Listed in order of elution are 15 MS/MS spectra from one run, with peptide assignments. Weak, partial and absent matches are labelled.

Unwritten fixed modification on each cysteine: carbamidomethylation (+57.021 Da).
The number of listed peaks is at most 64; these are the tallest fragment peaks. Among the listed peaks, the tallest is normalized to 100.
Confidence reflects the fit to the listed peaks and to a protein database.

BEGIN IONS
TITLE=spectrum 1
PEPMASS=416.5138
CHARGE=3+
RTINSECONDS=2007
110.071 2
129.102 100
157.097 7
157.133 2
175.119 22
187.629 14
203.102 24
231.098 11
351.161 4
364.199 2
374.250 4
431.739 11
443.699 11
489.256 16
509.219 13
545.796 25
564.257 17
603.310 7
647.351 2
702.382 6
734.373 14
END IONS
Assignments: 175.119 y1 +R, 564.257 y6, 351.161 y7 2+ +H, 443.699 y10 2+ +GAG, 509.219 y11 2+ +M, 231.098 b2 +TE, 203.102 a2, 110.071 immonium H
Assignment: TEMGAGHGGMSGR (90%)

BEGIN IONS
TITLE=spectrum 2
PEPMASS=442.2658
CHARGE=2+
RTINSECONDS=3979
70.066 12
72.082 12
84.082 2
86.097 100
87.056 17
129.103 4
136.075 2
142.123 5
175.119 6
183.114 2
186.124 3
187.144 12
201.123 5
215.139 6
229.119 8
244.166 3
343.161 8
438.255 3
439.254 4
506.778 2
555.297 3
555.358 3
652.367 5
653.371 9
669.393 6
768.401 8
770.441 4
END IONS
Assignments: 244.166 y2 +PK, 669.393 y6, 770.441 y7 +T, 215.139 b2 +IT, 129.103 y1-H2O, 652.367 y6-NH3, 187.144 a2, 70.066 immonium P, 84.082 immonium K-NH3, 86.097 immonium L/I, 87.056 immonium N
Assignment: ITNPITPK (99%)

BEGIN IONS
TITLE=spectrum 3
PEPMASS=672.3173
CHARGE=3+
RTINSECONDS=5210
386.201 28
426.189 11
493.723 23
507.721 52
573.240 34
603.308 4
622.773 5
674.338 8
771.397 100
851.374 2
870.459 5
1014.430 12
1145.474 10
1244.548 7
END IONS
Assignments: 603.308 y5, 674.338 y6 +A, 771.397 y7 +P, 386.201 y7 2+, 870.459 y8 +V, 851.374 b8, 426.189 b8 2+, 1014.430 b9 +Y, 507.721 b9 2+, 1145.474 b10 +M, 573.240 b10 2+, 1244.548 b11 +V, 622.773 b11 2+
Assignment: HAARDDQGYMVPAEEVAR (90%)

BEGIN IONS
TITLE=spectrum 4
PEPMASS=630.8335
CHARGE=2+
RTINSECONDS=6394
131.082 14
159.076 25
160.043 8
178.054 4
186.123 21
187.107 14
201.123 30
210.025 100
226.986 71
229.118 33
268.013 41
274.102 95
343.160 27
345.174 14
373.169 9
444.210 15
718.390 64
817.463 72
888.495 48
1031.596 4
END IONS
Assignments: 718.390 y7, 817.463 y8 +V, 888.495 y9 +A, 159.076 b2 +SA, 274.102 b3 +D, 373.169 b4 +V, 444.210 b5 +A, 131.082 a2, 345.174 a4
Assignment: SADVAVGGVQVMK (90%)

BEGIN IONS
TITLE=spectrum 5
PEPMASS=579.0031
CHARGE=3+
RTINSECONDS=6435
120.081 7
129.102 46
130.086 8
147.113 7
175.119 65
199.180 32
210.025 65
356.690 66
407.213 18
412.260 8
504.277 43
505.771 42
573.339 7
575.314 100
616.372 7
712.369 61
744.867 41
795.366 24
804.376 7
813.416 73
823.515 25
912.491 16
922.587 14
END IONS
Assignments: 175.119 y1 +R, 504.277 y4 +LTD, 575.314 y5 +A, 712.369 y6 +H, 356.690 y6 2+, 813.416 y7 +T, 407.213 y7 2+, 912.491 y8 +V, 823.515 b7, 412.260 b7 2+, 922.587 b8 +V, 616.372 b11 2+ +THA
Assignment: KRPNLTIVTHALTDR (90%)

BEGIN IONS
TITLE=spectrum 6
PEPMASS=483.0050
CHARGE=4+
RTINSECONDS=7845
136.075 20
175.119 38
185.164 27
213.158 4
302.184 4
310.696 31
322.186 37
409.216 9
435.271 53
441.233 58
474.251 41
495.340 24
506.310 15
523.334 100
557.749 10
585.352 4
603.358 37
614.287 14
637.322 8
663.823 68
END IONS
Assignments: 175.119 y1 +R, 322.186 y2 +F, 435.271 y3 +I, 506.310 y4 +A, 603.358 y5 +P, 302.184 y5 2+, 474.251 y8 2+ +QTD, 213.158 b2 +VL, 663.823 b11 2+, 185.164 a2, 441.233 int. FRH
Assignment: VLEAFRHEQTDPAIFR (75%); or VIEAFRHEQTDPAIFR (10%)

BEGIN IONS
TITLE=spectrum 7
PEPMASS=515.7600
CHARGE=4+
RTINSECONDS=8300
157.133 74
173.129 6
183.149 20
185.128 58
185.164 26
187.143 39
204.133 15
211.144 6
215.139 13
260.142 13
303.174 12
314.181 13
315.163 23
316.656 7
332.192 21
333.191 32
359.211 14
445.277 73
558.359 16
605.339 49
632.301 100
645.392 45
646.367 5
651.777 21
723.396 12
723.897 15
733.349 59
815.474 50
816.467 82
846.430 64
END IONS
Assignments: 204.133 y2 +GK, 332.192 y3 +Q, 445.277 y4 +I, 558.359 y5 +I, 645.392 y6 +S, 260.142 b2 +MK, 359.211 b3 +V, 651.777 b10 2+, 314.181 y3-H2O, 315.163 y3-NH3
Assignment: MKVFYDKDCDLSIIQGK (99%)

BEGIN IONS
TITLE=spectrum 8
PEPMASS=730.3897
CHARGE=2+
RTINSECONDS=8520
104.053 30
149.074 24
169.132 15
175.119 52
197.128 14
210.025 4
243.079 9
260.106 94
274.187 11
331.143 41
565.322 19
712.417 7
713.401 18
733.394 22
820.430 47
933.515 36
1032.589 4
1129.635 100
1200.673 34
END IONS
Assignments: 175.119 y1 +R, 733.394 y6, 820.430 y7 +S, 933.515 y8 +L, 1032.589 y9 +V, 1129.635 y10 +P, 565.322 y10 2+, 1200.673 y11 +A, 260.106 b2 +MQ, 331.143 b3 +A, 243.079 b2-NH3, 169.132 int. PV-CO, 197.128 int. PV, 104.053 immonium M
Assignment: MQAPVLSGPQYLR (99%)

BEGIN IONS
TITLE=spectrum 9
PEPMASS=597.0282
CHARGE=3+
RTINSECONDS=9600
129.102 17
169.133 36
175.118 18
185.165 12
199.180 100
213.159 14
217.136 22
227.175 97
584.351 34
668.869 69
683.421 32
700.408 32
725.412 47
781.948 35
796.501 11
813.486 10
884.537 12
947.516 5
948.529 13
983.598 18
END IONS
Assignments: 175.118 y1 +R, 584.351 y6, 683.421 y7 +V, 796.501 y8 +L, 668.869 y14 2+, 725.412 y15 2+ +I, 781.948 y16 2+ +I, 227.175 b2 +IL, 199.180 a2, 185.165 int. LV-CO, 213.159 int. LV
Assignment: ILIISASGTHLVGPIAAR (90%)

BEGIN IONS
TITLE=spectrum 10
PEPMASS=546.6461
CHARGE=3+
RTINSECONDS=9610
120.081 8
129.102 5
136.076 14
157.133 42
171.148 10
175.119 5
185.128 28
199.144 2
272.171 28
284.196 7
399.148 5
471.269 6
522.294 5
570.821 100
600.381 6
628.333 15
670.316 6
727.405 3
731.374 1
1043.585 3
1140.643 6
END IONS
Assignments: 175.119 y1 +R, 1043.585 y10, 522.294 y10 2+, 1140.643 y11 +P, 570.821 y11 2+, 628.333 y12 2+ +D, 727.405 y14 2+ +VV, 185.128 b2 +AI, 284.196 b3 +V, 157.133 a2, 171.148 int. VV-CO, 199.144 int. VV
Assignment: AIVVDPGGDVDKILAR (90%)

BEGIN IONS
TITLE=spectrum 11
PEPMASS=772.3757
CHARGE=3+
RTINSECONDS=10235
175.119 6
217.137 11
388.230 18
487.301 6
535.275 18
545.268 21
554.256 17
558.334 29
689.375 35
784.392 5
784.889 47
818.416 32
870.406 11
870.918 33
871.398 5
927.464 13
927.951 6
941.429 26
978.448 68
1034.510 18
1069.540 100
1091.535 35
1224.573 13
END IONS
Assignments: 175.119 y1 +R, 388.230 y4 +AAA, 487.301 y5 +V, 558.334 y6 +A, 689.375 y7 +M, 818.416 y8 +E, 978.448 y9 +C, 1091.535 y10 +L, 941.429 b8, 1224.573 b11 +PSV, 554.256 b10-H2O 2+
Assignment: LPERSNDEPSVLCEMAVAAAR (90%)

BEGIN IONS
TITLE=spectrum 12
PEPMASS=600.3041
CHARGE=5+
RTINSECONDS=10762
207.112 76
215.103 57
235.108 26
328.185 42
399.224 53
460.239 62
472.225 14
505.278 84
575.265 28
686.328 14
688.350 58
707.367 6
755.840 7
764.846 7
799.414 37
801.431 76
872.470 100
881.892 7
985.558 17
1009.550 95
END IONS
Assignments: 686.328 y5, 799.414 y6 +L, 1009.550 y8 +PL, 505.278 y8 2+, 235.108 b2 +YA, 881.892 b17 2+, 207.112 a2
Assignment: YAEAYGANGHRVESAEGLLPLLEHCIK (60%)

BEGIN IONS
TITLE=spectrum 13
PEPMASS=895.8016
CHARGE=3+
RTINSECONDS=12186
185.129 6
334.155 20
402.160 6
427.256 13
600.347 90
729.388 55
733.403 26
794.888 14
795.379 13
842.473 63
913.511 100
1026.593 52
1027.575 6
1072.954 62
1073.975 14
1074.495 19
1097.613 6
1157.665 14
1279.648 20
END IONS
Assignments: 600.347 y5, 729.388 y6 +E, 842.473 y7 +L, 913.511 y8 +A, 1026.593 y9 +I, 334.155 b2 +FW, 794.888 b14 2+, 185.129 int. IA, 402.160 int. ASNE, 427.256 int. IALE
Assignment: FWEDSKPIALASNEAIALEPQLSR (90%)

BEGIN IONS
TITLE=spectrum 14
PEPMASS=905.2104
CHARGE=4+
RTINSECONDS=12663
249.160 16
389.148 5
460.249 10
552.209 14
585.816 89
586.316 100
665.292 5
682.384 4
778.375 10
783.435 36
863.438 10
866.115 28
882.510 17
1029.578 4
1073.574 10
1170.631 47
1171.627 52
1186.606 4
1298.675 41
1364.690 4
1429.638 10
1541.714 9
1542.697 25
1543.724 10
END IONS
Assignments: 682.384 y6, 783.435 y7 +T, 882.510 y8 +V, 1029.578 y9 +F, 1298.675 y23 2+, 866.115 y23 3+, 552.209 b4, 665.292 b5 +I, 778.375 b6 +L, 249.160 a2, 389.148 int. CDI
Assignment: IYCDILLMPQSEALLEKEEGQQFVTGEVHIK (90%)

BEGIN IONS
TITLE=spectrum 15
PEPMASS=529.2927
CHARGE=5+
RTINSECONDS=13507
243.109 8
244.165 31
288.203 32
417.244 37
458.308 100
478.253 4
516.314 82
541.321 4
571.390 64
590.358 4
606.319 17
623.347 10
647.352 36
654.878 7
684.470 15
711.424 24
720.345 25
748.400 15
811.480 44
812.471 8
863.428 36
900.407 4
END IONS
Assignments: 244.165 y2 +PK, 590.358 y10 2+, 654.878 y11 2+ +E, 711.424 y12 2+ +I, 811.480 y14 2+ +SL, 541.321 y14 3+, 478.253 b4, 720.345 b6 +QN
Assignment: KAMFQNMAVSLIEHELIKTTLPK (90%)

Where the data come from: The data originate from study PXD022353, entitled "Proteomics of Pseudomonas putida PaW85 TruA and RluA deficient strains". Source organism: Pseudomonas putida KT2440. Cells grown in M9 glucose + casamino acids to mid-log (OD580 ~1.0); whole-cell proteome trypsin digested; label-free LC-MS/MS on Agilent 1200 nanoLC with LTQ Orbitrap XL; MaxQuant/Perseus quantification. Recorded for this sample: strain: PaW85 (KT2440 isogenic); material: whole cells; genotype: wild type; medium: M9 glucose + casamino acids; time: mid-log phase. Proteolysis was carried out with trypsin. Spectra were acquired on LTQ Orbitrap XL.